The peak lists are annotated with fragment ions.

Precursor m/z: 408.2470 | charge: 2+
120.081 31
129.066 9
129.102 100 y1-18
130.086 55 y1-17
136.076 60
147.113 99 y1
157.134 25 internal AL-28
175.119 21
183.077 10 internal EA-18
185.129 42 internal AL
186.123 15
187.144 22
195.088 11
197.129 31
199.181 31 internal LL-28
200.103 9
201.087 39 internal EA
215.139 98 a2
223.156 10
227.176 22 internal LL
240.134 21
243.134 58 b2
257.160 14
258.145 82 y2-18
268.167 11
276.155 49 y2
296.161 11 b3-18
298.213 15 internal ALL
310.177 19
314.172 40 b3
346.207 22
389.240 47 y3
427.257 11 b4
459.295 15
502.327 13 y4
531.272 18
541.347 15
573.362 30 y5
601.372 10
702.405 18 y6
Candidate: IEALLEK, 0.99
Precursor error: -0.7 ppm; Stretches of unproven order: none

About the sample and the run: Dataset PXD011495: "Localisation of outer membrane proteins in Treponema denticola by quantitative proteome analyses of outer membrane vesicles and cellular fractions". Organism(s): Treponema denticola ATCC 35405. Conditions of this sample: strain: ATCC 35405. Proteins were subjected to digestion with trypsin. How were the spectra acquired? On Q Exactive, using HCD.